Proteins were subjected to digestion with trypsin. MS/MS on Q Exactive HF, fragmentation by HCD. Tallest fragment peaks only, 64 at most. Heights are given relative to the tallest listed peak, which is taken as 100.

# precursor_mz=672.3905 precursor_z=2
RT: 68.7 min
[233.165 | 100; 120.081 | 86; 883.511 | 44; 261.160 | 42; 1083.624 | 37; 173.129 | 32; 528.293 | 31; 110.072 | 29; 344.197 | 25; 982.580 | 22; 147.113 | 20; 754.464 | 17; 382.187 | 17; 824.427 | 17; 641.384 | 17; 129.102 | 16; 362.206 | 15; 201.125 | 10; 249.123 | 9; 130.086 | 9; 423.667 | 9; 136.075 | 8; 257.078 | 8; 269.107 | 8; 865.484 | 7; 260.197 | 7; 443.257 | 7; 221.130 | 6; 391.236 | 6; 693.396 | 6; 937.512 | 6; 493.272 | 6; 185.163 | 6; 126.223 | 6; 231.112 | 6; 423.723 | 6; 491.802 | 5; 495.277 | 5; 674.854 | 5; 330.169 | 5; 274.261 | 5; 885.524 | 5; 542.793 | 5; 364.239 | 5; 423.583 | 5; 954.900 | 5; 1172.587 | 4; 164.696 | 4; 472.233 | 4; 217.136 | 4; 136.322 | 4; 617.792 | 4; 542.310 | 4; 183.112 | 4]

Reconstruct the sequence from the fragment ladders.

The precursor ion at m/z 672.3905 carries charge 2+, so its neutral mass is 1342.766 Da.

y fragments, read from the C-terminus, starting with one water and one proton (19.018):
y1 147.113: +128.095 = K
y2 260.197: +113.084 = L/I
y3 391.236: +131.039 = M
y4 528.293: +137.057 = H
y5 641.384: +113.091 = L/I
y6 754.464: +113.080 = L/I
y7 883.511: +129.047 = E
y8 982.580: +99.069 = V
y9 1083.624: +101.044 = T
Intact peptide (MH+) less the final y ion: 260.15 = tentatively F + L/I, order unknown

The b ions, taken from the N-terminus, build up from a proton (1.007):
b2 261.160: +260.153 = tentatively F + L/I, order unknown
b3 362.206: +101.046 = T

That gives <gap 260.153>TVELLHMLK; these steps do not settle the rest. L is written for L/I.

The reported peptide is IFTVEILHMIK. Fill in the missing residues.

The gap of 260.153 is IF, calculated 260.152.
Total: 1342.768 Da calculated, 1342.766 Da from the precursor.

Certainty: confident
Fragment ions:
147.11: y1
260.20: y2
391.24: y3
528.29: y4
641.38: y5
754.46: y6
883.51: y7
982.58: y8
1083.62: y9
542.31: y9^2
261.16: b2
362.21: b3
542.79: b9^2
129.10: y1-18
130.09: y1-17
865.48: y7-18
344.20: b3-18
443.26: b4-18
233.17: a2
173.13: int TV-28
183.11: int TV-18
201.13: int TV
221.13: int FT-28
231.11: int FT-18
249.12: int FT
269.11: int HM
330.17: int TVE
495.28: int ILHM
110.07: imm H
120.08: imm F